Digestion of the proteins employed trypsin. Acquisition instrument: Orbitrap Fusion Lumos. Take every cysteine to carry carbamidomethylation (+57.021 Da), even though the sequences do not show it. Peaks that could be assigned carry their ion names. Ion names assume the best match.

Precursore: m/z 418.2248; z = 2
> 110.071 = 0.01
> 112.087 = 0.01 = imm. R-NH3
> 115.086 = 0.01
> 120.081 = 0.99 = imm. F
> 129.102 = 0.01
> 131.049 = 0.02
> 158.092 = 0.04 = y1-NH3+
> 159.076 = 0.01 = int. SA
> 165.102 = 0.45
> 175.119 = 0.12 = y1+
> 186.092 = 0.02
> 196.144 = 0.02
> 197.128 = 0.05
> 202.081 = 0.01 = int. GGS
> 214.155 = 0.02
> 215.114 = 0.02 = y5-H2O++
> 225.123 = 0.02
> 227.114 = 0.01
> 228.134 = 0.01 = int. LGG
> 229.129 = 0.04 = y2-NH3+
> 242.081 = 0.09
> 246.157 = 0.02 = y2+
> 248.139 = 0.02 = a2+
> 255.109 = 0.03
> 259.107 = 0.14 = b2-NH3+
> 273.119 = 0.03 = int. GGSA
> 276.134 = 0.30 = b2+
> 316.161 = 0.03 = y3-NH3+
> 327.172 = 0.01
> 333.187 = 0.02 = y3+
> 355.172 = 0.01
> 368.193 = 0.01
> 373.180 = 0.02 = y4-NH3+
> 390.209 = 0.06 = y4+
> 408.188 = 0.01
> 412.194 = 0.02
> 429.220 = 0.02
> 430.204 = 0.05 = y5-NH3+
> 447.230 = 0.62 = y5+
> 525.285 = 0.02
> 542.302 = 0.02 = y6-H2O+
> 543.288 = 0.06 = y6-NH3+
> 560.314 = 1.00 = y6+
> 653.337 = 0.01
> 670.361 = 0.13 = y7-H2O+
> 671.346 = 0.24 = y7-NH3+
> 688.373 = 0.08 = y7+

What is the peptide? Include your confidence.
FQLGGSAR
Confidence in the match: confident

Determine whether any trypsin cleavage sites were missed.
Zero missed sites.

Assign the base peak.
That's y6+ at m/z 560.314, in other words the last 6 residues (LGGSAR), charge 1+.